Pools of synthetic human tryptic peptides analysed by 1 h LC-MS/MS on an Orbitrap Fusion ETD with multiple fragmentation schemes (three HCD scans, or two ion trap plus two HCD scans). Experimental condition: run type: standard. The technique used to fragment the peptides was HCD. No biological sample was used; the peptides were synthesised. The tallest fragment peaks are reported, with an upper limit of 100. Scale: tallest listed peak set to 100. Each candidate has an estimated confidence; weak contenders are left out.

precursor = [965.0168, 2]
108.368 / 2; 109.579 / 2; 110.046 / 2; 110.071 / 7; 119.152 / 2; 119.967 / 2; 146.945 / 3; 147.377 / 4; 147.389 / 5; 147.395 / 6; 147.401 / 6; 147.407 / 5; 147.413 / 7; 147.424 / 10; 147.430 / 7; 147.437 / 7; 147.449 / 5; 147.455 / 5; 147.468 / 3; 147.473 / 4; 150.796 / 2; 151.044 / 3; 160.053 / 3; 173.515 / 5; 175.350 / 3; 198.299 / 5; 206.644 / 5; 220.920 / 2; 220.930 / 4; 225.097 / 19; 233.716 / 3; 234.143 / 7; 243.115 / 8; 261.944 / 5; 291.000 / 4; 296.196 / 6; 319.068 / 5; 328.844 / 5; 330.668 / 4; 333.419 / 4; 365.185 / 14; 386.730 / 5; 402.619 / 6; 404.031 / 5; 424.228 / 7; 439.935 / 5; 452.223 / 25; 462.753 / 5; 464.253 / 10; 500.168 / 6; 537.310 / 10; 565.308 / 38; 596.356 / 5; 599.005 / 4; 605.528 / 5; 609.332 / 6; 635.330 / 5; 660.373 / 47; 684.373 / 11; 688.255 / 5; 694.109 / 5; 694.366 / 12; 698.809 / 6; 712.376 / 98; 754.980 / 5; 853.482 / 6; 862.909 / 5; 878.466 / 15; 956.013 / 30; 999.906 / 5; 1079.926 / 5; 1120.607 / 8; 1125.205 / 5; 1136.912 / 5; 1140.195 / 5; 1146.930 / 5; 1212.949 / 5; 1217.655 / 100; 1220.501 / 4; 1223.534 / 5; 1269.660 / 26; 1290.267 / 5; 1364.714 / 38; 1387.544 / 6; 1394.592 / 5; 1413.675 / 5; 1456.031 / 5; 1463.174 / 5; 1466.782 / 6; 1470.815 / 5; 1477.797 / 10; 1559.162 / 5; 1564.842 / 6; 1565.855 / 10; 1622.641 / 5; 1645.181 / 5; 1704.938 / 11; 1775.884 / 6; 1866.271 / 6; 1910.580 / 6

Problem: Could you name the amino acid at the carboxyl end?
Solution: K, lysine.

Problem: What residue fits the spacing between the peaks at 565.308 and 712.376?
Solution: The match is phenylalanine (F): gap 147.068, residue mass 147.068.

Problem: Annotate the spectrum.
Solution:
1217.655 y11
712.376 b7
660.373 y6
1364.714 y12
565.308 b6
956.013 prec-H2O++
1269.660 b12
452.223 b5
225.097 b2
365.185 y3
694.366 b7-H2O
1704.938 y16
464.253 y4
537.310 a6
1477.797 y13
1565.855 b15 13C
1120.607 y10
110.071 immonium H
424.228 a5
234.143 y2
1564.842 b15
296.196 int. PVV
609.332 y11++
635.330 b12++

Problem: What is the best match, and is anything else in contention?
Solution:
* HSGGLIFPPSYIPVVMSK (very strong, 99%)

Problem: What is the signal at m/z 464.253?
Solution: The peak at m/z 464.253 belongs to y4, i.e. the last 4 residues (VMSK), charge 1+.

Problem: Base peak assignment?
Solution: Peak at m/z 1217.655, assigned y11: the last 11 residues (PPSYIPVVMSK), charge 1+.

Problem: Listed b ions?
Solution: b2, b5, b6, b7, b12 and b15.

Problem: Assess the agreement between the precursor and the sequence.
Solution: We calculate m/z 965.0188, so the error is -2.0 ppm.